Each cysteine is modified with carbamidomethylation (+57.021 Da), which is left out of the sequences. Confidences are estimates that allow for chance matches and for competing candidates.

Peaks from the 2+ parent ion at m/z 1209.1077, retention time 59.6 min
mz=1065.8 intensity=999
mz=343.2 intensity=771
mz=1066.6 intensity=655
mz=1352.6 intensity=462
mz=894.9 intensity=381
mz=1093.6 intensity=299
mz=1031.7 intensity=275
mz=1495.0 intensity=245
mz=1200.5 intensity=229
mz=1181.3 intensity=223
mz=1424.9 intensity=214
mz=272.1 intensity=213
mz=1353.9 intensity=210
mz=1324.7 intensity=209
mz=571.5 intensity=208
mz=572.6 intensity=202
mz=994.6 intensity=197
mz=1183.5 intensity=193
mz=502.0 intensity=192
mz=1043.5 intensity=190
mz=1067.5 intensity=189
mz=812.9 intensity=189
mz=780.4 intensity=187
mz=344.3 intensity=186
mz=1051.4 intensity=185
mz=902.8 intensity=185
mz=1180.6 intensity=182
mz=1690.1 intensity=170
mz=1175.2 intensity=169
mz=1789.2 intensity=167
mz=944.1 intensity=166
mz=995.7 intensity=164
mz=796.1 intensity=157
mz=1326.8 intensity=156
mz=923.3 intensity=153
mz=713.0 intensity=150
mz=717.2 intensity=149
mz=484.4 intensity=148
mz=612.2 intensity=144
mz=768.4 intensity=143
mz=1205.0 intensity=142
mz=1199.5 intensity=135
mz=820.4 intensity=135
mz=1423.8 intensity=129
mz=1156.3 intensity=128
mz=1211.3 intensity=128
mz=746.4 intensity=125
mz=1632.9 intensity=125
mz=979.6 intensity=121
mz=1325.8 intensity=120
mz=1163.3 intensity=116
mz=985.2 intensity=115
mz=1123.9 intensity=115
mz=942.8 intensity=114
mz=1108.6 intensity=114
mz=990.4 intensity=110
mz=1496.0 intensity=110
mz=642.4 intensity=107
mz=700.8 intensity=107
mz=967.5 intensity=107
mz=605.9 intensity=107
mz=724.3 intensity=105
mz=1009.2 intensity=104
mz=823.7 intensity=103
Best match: VQEASDVGHAVSGDPAQVVLDAPR
Probability: 90%
Mods: none
Protein match: Uncharacterized protein (TK0001_4873, A0A2N9AVZ1)
Residues: 2-25
Species: Methylorubrum extorquens
Neutral mass: 2416.201 Da
Assignments: y2 = 272.1 | y3 = 343.2 | y5 = 571.5 | b6-H2O = 612.2 | b8-H2O = 768.4 | y18++ = 894.9 | b9 = 923.3 | b10 = 994.6 | y10 = 1065.8 | y10 isotope = 1066.6 | b11 = 1093.6 | y11 or b12 = 1180.6 | y13 = 1324.7 | y13 isotope = 1325.8 | b14 = 1352.6 | y14 = 1423.8 | y15 = 1495.0 | y15 isotope = 1496.0

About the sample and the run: Species: Methylorubrum extorquens PA1. Sample conditions: strain: PA1; material: bacterial cells; setting: in planta (Arabidopsis thaliana phyllosphere). The peptides come from proteins digested with trypsin. For these measurements the instrument was Orbitrap Fusion and fragmentation was done by HCD. Fragment m/z values are accurate only to about 0.5.